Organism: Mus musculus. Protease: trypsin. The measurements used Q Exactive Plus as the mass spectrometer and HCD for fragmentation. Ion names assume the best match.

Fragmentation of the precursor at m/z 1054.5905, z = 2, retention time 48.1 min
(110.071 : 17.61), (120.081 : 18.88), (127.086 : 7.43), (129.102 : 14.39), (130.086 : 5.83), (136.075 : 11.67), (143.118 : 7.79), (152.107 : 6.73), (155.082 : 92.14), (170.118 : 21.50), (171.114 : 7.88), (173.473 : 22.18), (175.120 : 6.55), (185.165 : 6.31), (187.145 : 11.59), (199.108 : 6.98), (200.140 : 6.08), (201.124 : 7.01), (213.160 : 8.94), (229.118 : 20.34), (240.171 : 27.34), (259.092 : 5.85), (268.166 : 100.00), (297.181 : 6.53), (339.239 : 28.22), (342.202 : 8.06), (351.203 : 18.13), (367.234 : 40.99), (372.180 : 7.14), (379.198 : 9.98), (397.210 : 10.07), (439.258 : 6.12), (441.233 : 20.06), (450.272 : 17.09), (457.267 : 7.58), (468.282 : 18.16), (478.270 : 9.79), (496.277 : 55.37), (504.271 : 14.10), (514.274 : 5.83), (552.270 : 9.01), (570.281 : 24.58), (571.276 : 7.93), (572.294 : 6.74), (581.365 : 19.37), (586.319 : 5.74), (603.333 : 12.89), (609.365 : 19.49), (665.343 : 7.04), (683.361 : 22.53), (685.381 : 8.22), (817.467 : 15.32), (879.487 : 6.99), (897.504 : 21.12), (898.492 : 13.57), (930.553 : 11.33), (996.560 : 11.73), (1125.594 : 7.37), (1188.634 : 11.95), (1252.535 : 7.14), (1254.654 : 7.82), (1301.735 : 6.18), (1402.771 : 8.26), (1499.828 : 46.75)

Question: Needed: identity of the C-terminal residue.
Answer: It is lysine (K).

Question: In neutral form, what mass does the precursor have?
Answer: Mass (neutral) 2107.166 Da, computed as (m/z − 1.00728) × 2.

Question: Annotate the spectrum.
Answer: {"504.271": "y4", "603.333": "y5", "817.467": "y6", "930.553": "y7", "1188.634": "y9", "1301.735": "y10", "1402.771": "y11", "1499.828": "y12", "155.082": "b2", "268.166": "b3", "367.234": "b4", "496.277": "b5", "609.365": "b6", "129.102": "y1-18", "130.086": "y1-17", "478.270": "b5-18", "127.086": "a2", "240.171": "a3", "339.239": "a4", "468.282": "a5", "581.365": "a6", "143.118": "int. GI-28", "171.114": "int. GI", "185.165": "int. IV-28", "199.108": "int. PT", "201.124": "int. VE-28", "213.160": "int. IV", "229.118": "int. VE", "259.092": "int. EE", "342.202": "int. IVE", "372.180": "int. LEE", "439.258": "int. VELP", "441.233": "int. ELPT", "457.267": "int. ELK[hydroxyisobutyryl]", "570.281": "int. PTLEE", "572.294": "int. K[hydroxyisobutyryl]VEE", "683.361": "int. PTLEEL"}

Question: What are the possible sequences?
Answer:
#1 PGIVELPTLEELK[hydroxyisobutyryl]VEEVK [very likely]

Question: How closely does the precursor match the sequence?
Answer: The expected m/z is 1054.5905, making the error 0.0 ppm.

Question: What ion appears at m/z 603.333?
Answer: m/z 603.333 = y5; the last 5 residues (VEEVK), charge 1+.

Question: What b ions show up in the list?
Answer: b2, b3, b4, b5 and b6.